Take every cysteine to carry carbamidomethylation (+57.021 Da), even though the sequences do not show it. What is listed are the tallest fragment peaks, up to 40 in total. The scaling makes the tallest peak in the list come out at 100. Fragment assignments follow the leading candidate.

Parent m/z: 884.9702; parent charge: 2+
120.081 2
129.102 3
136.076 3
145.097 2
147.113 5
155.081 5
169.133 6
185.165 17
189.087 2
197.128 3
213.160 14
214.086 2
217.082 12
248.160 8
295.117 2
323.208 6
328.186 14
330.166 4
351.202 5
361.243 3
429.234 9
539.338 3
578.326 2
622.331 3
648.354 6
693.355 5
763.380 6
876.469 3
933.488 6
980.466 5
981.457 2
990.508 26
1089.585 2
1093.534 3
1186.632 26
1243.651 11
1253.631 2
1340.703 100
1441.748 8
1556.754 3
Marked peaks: 147.113 [y1 +K], 248.160 [y2 +T], 361.243 [y3 +I], 648.354 [y6 +ATD], 763.380 [y7 +D], 876.469 [y8 +L], 933.488 [y9 +G], 990.508 [y10 +G], 1089.585 [y11 +V], 1186.632 [y12 +P], 1243.651 [y13 +G], 622.331 [y13^2], 1340.703 [y14 +P], 1441.748 [y15 +T], 213.160 [b2 +VL], 328.186 [b3 +D], 429.234 [b4 +T], 129.102 [y1-H2O], 185.165 [a2], 155.081 [PG internal], 169.133 [PV-CO internal], 189.087 [DT-CO internal], 197.128 [PV internal], 217.082 [DT internal], 330.166 [LDT internal], 351.202 [PGPV internal]
Possible sequences:
1. VLDTPGPVGGLDATDITK: 0.99
Mods: none; Formula: C77H129N19O28; Precursor error: +0.2 ppm; Share of listed intensity explained: 88%; Source protein: Titin isoform X1 (ttn.2, A0AC58GHF7); Position in protein: 17393-17410; Stretches of unproven order: V1-L2, A13-D15

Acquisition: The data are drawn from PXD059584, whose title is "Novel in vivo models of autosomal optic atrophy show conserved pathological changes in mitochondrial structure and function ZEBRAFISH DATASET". The sample material stems from Danio rerio. Conditions of this sample: material: larval heads. The protease used was trypsin. Tandem mass spectra were obtained on Q Exactive. Charge deconvolution was applied to those fragments whose charge was readable.